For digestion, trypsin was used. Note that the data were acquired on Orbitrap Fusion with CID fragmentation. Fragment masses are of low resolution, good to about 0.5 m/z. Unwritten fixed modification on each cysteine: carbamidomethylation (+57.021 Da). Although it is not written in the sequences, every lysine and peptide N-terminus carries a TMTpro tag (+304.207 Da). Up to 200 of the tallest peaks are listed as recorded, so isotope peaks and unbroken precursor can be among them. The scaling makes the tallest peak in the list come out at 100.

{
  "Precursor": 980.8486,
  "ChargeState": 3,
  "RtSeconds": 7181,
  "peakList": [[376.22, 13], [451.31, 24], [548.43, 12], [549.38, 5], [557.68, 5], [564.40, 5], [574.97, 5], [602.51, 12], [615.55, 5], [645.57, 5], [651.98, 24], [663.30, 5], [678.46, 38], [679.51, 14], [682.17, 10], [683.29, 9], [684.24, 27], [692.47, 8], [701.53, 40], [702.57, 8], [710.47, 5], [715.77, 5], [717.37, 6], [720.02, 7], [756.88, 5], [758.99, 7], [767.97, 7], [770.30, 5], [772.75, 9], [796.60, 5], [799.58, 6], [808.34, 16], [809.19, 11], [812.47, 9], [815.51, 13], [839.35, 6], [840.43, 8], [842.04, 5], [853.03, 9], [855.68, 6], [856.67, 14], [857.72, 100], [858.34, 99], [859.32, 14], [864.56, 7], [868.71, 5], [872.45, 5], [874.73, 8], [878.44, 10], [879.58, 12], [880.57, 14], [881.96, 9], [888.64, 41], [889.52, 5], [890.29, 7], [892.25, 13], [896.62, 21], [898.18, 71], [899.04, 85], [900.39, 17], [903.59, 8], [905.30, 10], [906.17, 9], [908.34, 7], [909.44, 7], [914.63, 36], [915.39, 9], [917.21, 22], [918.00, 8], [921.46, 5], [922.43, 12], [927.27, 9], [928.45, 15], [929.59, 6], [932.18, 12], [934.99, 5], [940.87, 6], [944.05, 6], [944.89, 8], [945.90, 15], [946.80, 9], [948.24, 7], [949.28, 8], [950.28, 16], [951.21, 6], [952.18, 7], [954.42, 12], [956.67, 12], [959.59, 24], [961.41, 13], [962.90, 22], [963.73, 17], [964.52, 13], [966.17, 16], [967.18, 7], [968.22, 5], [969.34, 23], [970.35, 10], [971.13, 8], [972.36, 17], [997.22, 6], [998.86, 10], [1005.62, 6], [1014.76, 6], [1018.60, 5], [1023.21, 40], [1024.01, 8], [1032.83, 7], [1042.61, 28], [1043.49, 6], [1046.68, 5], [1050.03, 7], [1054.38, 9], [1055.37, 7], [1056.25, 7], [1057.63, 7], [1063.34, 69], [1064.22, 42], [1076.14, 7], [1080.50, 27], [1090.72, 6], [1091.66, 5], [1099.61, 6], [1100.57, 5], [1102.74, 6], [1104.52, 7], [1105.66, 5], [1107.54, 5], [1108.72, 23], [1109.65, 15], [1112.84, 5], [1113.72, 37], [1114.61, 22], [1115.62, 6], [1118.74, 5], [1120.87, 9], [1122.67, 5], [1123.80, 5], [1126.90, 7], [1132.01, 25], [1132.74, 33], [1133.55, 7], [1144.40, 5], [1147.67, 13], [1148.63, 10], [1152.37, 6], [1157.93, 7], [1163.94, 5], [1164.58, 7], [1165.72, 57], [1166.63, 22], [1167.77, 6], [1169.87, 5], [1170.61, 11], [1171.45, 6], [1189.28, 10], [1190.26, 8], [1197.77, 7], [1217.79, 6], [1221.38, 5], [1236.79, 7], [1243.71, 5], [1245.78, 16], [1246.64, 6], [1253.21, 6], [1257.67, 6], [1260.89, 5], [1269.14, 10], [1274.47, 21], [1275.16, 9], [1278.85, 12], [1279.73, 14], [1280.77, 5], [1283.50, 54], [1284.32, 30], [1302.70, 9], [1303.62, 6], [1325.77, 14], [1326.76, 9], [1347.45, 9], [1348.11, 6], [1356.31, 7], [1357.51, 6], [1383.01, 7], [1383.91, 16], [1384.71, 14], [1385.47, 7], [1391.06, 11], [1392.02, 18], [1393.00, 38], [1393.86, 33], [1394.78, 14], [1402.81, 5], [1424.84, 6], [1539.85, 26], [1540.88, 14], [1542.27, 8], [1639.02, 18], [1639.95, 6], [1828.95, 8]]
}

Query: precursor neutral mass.
(m/z − 1.00728) × 3 = 2939.524 Da.

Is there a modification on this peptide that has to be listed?
Yes. On the peptide: dioxidation on W18.

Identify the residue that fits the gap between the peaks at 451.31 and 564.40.
The spacing of 113.09 matches leucine or isoleucine (L/I), whose residue mass is 113.08.

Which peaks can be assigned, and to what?
451.31: y1 +K; 564.40: y2 +L; 678.46: y3 +N; 896.62: y4 +W(diox); 1108.72: y6 +PD; 1165.72: y7 +G; 1302.70: y8 +H; 651.98: y8^2; 758.99: y10^2 +DV; 914.63: y13^2 +PDV; 950.28: y14^2 +A; 1063.34: y16^2 +LN; 1120.87: y17^2 +N; 1283.50: y20^2 +PEV; 376.22: b1 +A; 602.51: b3 +PE; 815.51: b5 +VN; 1042.61: b7 +LN; 1113.72: b8 +A; 1325.77: b10 +PD; 1424.84: b11 +V; 1539.85: b12 +D; 1639.02: b13 +V; 888.64: b14^2 +H; 917.21: b15^2 +G; 1023.21: b17^2 +PD; 1189.28: b19^2 +W(diox)N; 1245.78: b20^2 +L; 1147.67: y7-H2O; 956.67: b16-H2O^2; 701.53: b4 or y9^2; 879.58: y4-NH3 or b14-H2O^2; 679.51: y3+i; 1043.49: b7+i; 1109.65: y6+i; 1114.61: b8+i; 1166.63: y7+i; 1303.62: y8+i; 1326.76: b10+i; 1540.88: b12+i; 1639.95: b13+i

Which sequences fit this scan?
APEVNLNAPDVDVHGPDW(diox)NLK [0.90]